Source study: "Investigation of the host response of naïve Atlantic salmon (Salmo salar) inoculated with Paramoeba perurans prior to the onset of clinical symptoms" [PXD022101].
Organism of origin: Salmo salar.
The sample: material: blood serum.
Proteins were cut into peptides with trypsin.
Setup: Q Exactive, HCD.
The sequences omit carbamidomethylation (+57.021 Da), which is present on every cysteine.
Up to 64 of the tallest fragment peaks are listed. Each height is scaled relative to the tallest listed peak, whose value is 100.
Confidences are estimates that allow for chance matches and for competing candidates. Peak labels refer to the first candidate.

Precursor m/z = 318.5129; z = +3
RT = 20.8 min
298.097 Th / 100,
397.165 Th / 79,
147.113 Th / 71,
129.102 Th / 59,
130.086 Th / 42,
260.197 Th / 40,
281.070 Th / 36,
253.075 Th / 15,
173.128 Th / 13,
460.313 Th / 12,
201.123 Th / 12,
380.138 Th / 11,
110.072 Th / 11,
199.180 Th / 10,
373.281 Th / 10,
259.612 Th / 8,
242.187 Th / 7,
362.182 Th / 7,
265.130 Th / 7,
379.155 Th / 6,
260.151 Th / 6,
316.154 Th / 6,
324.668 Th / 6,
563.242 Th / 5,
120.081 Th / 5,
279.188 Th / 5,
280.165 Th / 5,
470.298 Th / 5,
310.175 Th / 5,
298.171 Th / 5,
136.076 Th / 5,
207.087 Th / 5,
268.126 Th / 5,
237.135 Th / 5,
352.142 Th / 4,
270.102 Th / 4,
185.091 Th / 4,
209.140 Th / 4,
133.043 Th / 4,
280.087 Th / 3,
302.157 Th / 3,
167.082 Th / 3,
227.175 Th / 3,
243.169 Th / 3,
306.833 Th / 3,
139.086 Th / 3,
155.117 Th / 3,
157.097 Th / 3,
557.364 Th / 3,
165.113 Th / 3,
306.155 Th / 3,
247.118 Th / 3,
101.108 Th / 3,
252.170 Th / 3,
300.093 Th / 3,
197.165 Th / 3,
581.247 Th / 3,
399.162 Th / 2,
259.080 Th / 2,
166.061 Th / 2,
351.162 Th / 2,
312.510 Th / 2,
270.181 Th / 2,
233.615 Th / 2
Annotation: 147.113 y(1) +K | 260.197 y(2) +L | 373.281 y(3) +L | 460.313 y(4) +S | 557.364 y(5) +P | 279.188 y(5)(2+) | 298.097 b(2) +CH | 397.165 b(3) +V | 581.247 b(5) +PS | 129.102 y(1)-18 | 130.086 y(1)-17 | 242.187 y(2)-18 | 243.169 y(2)-17 | 270.181 y(5)-18(2+) | 280.087 b(2)-18 | 379.155 b(3)-18 | 563.242 b(5)-18 | 133.043 a(1) | 270.102 a(2) | 312.510 p-18(3+) | 157.097 internal-PS-28 | 167.082 internal-PS-18 | 173.128 internal-SL-28 | 185.091 internal-PS | 199.180 internal-LL-28 | 201.123 internal-SL | 209.140 internal-HV-28 | 227.175 internal-LL | 237.135 internal-HV | 101.108 imm. K | 110.072 imm. H
What it could be:
  CHVPSLLK 99%
Formula: C42H72N12O11S
Calculated mass: 952.5164 Da
Precursor error: +0.5 ppm
Protein: Complement component C7 (CO7, B5X0R1)
Taxon: Salmo salar
Precursor neutral mass: 952.517 Da